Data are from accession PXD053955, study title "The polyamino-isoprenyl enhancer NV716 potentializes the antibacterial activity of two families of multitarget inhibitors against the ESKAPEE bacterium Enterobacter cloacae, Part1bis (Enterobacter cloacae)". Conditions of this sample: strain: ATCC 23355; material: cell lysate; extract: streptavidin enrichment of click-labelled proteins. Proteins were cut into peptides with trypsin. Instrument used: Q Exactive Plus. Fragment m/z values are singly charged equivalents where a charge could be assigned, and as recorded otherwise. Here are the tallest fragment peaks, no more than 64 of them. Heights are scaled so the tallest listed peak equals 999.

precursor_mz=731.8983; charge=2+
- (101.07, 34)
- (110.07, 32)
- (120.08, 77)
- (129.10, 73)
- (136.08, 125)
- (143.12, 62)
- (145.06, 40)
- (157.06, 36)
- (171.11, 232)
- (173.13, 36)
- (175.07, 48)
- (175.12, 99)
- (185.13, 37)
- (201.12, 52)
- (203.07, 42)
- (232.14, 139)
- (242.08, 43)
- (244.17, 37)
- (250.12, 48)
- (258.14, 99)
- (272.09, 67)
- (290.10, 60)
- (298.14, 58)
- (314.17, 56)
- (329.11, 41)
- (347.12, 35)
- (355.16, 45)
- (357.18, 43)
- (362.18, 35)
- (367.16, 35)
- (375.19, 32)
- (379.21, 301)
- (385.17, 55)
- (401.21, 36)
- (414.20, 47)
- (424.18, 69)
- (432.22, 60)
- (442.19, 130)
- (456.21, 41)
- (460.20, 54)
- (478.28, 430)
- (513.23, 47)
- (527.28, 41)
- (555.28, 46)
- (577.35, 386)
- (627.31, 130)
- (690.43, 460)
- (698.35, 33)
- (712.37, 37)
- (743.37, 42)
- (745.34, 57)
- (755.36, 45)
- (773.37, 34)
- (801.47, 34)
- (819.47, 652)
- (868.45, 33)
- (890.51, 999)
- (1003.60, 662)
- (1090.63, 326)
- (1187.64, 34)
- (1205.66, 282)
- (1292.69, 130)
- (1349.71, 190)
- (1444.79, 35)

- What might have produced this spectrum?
  LGSN(+0.98)SLAELVVFGR (0.99)

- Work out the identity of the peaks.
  {"y8": 890.51, "y9": 1003.60, "y7": 819.47, "y6": 690.43, "y4": 478.28, "y5": 577.35, "y10": 1090.63, "y3": 379.21, "y11": 1205.66, "b2": 171.11, "y13": 1349.71, "y2": 232.14, "b5-H2O": 442.19, "y12": 1292.69, "y1": 175.12, "b3": 258.14, "immonium F": 120.08, "int SN(+0.98)S-H2O": 272.09, "a2": 143.12, "int SN(+0.98)S": 290.10, "int LAE": 314.17, "b5": 460.20, "int SL": 201.12, "int SN(+0.98)-CO": 175.07, "b6-H2O": 555.28, "b4-H2O": 355.16, "b8-H2O": 755.36, "int SN(+0.98)": 203.07, "int GS": 145.06, "int LA": 185.13, "int SL-CO": 173.13, "y3-NH3": 362.18, "int GSN(+0.98)S": 347.12, "y7-H2O": 801.47, "y11-H2O": 1187.64, "b8": 773.37, "b9-H2O": 868.45}